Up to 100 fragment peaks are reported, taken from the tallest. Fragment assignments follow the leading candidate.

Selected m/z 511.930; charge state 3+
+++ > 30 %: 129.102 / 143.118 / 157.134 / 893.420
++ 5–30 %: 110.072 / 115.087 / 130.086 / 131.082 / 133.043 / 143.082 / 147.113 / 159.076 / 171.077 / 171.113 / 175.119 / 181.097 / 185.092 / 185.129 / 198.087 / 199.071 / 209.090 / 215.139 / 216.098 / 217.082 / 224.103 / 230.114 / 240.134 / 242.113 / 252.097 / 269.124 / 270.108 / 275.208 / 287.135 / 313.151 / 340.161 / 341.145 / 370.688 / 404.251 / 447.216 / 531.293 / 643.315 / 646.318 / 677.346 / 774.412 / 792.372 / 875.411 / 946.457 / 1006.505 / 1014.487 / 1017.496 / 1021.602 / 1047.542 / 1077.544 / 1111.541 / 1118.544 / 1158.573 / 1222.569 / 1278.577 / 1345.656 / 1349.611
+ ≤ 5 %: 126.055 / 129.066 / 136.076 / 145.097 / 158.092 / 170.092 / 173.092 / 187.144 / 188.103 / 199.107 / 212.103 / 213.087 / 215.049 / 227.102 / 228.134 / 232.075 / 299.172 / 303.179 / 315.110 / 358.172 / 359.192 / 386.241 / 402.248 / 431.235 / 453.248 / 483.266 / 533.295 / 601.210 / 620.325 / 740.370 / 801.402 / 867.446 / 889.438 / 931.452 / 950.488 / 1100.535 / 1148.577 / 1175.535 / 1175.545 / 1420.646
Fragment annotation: 147.113 y1, 275.208 y2, 404.251 y3, 533.295 y4, 620.325 y5, 677.346 y6, 792.372 y7, 893.420 y8, 447.216 y8^2, 1006.505 y9, 1077.544 y10, 1148.577 y11, 171.113 b2, 299.172 b3, 129.102 y1-H2O, 130.086 y1-NH3, 386.241 y3-H2O, 875.411 y8-H2O, 1345.656 y13-H2O, 143.118 a2, 212.103 internal SAA-H2O, 230.114 internal SAA, 269.124 internal QSA-H2O, 287.135 internal QSA, 358.172 internal QSAA
Putative peptide: AVQSAAITDGSEEKK
Probability: 99%
Calculated mass: 1532.7682 Da | Share of listed intensity explained: 39% | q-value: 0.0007 | Protein: Nucleosome assembly protein 1-like 1 isoform X1 (LOC118270957, A0A9R0D6Y5) | Location: 163-177 | Protein's organism: Spodoptera frugiperda | Order taken from the database: A1-V2

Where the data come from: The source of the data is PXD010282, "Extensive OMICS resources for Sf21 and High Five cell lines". Species in the dataset: Spodoptera frugiperda and Trichoplusia ni. Recorded for this sample: strain: Sf21; material: cells; extract: tryptic peptides, high pH reversed-phase prefractionated; method: MaxQuant Andromeda peak list, HCD FTMS. Proteolysis was carried out with trypsin. These are deconvoluted peaks, so an ion of higher charge, the precursor included, can appear at its 1+ m/z.